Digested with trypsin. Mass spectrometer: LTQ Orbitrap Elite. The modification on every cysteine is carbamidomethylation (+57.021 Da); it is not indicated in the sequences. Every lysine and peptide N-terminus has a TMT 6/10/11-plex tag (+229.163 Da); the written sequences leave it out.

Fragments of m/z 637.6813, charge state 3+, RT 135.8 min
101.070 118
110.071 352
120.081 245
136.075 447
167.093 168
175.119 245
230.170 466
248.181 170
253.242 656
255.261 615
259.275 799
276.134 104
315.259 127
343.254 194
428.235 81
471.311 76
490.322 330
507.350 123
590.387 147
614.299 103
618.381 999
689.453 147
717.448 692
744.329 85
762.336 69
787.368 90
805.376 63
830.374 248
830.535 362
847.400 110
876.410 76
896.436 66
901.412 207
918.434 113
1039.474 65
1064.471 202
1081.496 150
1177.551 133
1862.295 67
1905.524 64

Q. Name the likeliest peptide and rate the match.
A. IFQVLYASEGENRR [almost certain, 99%]

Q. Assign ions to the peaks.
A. 101.070 [Q immonium] | 120.081 [F immonium] | 136.075 [Y immonium] | 175.119 [y1] | 230.170 [tag ion] | 276.134 [int(FQ)] | 315.259 [a1] | 343.254 [b1] | 428.235 [y3-17] | 490.322 [b2] | 590.387 [a3] | 614.299 [y5-17] | 618.381 [b3] | 689.453 [a4] | 717.448 [b4] | 830.374 [y7-17] | 830.535 [b5] | 847.400 [y7] | 901.412 [y8-17] | 918.434 [y8] | 1064.471 [y9-17] | 1081.496 [y9] | 1177.551 [y10-17]

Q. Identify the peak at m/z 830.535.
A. Peak at m/z 830.535, assigned b5: the first 5 residues (IFQVL), charge 1+.